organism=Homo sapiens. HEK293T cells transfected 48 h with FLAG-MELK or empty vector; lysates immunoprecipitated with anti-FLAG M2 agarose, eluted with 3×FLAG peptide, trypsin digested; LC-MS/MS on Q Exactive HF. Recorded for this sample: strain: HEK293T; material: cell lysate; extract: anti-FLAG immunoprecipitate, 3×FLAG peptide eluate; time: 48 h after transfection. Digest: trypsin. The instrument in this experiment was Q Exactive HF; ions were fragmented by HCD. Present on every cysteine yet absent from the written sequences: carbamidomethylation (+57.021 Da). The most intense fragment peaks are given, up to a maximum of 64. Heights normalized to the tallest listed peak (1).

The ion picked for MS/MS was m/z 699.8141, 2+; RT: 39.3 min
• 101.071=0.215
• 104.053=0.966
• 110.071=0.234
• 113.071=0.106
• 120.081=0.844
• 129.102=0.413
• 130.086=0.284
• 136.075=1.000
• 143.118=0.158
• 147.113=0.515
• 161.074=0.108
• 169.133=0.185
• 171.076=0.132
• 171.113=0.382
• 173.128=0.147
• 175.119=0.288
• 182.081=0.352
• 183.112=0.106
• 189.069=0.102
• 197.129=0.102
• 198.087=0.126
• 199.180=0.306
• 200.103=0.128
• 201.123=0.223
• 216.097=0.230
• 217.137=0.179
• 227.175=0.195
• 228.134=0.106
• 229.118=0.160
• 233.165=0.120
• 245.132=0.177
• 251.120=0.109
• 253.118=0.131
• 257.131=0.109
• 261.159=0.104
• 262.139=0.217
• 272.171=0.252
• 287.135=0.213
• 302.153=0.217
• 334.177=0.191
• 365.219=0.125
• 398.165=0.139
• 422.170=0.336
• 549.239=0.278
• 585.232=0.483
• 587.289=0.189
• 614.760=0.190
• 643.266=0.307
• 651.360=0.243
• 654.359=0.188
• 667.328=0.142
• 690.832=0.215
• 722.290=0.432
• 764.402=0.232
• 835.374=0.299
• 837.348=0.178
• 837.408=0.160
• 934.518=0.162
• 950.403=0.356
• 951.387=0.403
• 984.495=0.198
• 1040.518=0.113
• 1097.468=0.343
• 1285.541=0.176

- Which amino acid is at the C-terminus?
  It is lysine (K).

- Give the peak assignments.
  y1 +K (147.113); y2 +D (262.139); y3 +C (422.170); y4 +Y (585.232); y5 +H (722.290); y6 +L (835.374); y7 +D (950.403); y8 +F (1097.468); y8 2+ (549.239); y9 2+ +M (614.760); y10 +G (1285.541); y10 2+ (643.266); b2 +LG (171.113); b3 +M (302.153); y1-H2O (129.102); y1-NH3 (130.086); a2 (143.118); int. GM-CO (161.074); int. GM (189.069); int. DL-CO (201.123); int. DL (229.118); imm(M) (104.053); imm(H) (110.071); imm(F) (120.081); imm(Y) (136.075)

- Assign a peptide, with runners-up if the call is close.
  LGMFDLHYCDK, firm, 99%

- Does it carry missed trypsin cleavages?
  No missed sites.

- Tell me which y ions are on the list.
  y1, y2, y3, y4, y5, y6, y7, y8, y9 and y10.

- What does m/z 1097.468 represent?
  The ion at m/z 1097.468 is y8, corresponding to the last 8 residues (FDLHYCDK), charge 1+.